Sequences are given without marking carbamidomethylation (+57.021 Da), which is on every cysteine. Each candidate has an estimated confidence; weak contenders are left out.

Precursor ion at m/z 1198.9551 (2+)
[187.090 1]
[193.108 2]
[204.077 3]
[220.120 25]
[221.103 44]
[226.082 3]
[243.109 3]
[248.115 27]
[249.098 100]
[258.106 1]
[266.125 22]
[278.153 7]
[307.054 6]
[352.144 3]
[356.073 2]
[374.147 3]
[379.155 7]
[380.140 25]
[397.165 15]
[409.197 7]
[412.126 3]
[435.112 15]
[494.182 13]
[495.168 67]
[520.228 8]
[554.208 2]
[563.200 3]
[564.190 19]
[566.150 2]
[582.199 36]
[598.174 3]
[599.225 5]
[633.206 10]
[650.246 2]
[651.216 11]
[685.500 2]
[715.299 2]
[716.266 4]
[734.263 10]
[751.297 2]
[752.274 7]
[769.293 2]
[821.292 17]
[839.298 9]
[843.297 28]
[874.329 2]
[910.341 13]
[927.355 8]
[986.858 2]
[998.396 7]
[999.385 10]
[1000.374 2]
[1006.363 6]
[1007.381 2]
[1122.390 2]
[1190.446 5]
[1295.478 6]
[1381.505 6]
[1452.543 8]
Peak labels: 248.115 b2-H2O, 249.098 b2-NH3, 266.125 b2, 379.155 b3-H2O, 380.140 b3-NH3, 397.165 b3, 494.182 b4-H2O, 495.168 b4-NH3, 582.199 b5-NH3, 599.225 b5, 769.293 b7-H2O, 843.297 y6, 874.329 b8, 927.355 b9-H2O, 998.396 b10-H2O, 999.385 b10-NH3, 1006.363 y7, 1190.446 precursor-NH3++, 1381.505 y11, 1452.543 y12
Match: QHMDSSTSAASSSNYCNQM[+15.9949]M[+15.9949]K (90%)
Mods: oxidation on M19 and oxidation on M20
Molecular formula: C91H145N29O39S4
Theoretical neutral mass: 2395.9137 Da
Precursor mass error: -7.5 ppm
Intensity explained: 60%
Bond coverage: 8 of 20
Observed mass: 2395.896 Da
Order taken from the database: Q1-H2, D4-S5, S6-S8, S11-N14, C16-K21

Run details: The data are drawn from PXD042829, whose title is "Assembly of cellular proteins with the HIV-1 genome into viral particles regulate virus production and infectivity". Origin (species): Homo sapiens. Conditions of this sample: strain: SupT1; material: virion RNA interactome capture eluate (oligo(dT) capture of purified viral particles). Peptides were produced with trypsin as the protease. Instrument: Q Exactive. Peaks come from MaxQuant's processed lists, in which most multiply charged fragments are given as 1+.